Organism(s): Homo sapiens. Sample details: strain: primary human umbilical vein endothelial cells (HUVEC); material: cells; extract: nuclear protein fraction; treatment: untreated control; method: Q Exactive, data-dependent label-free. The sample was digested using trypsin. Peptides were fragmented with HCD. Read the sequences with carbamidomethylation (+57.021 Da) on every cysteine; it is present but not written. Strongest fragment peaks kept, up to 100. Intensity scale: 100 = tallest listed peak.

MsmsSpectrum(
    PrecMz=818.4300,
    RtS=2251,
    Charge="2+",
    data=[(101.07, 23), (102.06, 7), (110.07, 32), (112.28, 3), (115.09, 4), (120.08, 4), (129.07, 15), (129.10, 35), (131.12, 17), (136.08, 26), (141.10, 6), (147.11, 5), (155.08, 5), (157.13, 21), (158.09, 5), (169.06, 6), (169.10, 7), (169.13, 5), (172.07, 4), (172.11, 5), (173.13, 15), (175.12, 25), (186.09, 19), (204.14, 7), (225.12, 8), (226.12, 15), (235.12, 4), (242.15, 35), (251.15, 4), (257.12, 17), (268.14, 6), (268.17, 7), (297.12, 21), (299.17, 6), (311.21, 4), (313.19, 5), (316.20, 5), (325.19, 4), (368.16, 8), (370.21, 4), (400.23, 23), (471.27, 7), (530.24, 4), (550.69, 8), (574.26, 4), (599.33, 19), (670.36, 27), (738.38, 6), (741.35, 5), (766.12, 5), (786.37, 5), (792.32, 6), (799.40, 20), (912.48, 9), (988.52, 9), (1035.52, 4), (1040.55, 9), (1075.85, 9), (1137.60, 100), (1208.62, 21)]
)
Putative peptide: LQGQAPGALEAGAAPAGR with an M+1 precursor, uncertain, 55%; or LQGQ[Deamidated]APGALEAGAAPAGR, outside chance, 35%
Source protein: Zinc finger CCCH-type with G patch domain-containing protein (ZGPAT, Q8N5A5)
Identified fragments (best match): 101.07 is imm(Q) | 102.06 is imm(E) | 129.07 is GA internal | 141.10 is AP-CO internal | 155.08 is PG internal | 158.09 is y1-NH3 | 169.10 is AP internal | 175.12 is y1 | 186.09 is QG internal | 225.12 is b2-NH3 | 226.12 is APG internal | 242.15 is b2 | 257.12 is GQA internal | 299.17 is b3 | 400.23 is y4 | 471.27 is y5 | 599.33 is y7 | 670.36 is y8 | 799.40 is y9 | 912.48 is y10 | 1040.55 is y12 | 1137.60 is y13 | 1208.62 is y14